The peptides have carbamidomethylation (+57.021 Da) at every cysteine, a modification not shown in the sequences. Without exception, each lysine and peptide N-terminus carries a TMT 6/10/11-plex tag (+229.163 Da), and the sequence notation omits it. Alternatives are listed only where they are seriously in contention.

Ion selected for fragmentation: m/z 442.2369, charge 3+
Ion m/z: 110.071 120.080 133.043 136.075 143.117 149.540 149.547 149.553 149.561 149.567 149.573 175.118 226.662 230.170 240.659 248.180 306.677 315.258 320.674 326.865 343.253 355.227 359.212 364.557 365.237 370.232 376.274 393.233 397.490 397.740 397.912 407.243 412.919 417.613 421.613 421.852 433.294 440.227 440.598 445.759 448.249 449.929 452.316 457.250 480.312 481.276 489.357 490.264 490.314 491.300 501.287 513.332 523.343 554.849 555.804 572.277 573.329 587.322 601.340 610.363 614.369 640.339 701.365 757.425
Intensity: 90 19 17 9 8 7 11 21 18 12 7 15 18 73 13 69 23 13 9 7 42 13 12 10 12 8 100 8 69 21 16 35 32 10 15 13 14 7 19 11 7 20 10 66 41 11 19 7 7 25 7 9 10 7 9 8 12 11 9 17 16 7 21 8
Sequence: LHCLDPANR (confidence 99%)
Modifications: only the fixed ones
Formula: C53[13C]4H94N17[15N]O16S
Monoisotopic mass: 1323.6920 Da
Precursor error: -2.4 ppm
Explained intensity: 32%
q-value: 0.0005
From protein: Putative rab guanyl-nucleotide exchange factor (CTHT_0000130, G0RXR6)
Residues: 1379-1387
Residues the ladder does not order: P6-N8
Peak annotations: 175.118 [y1], 457.250 [y4], 572.277 [y5], 343.253 [b1], 480.312 [b2], 240.659 [b2^2+], 640.339 [b3], 320.674 [b3^2+], 440.227 [y4-17], 315.258 [a1], 452.316 [a2], 110.071 [imm H], 133.043 [imm C(cam)], 230.170 [whole tag]

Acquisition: The sample was obtained from Thermochaetoides thermophila. Sample conditions: strain: CGMCC 3.17990; material: mycelium; medium: CCM medium; time: 3 days growth; temperature: 30, 50 and 55 °C mixed in one TMT set; fraction: 11. Cleaved with trypsin. Instrument and fragmentation method: Q Exactive Plus, HCD.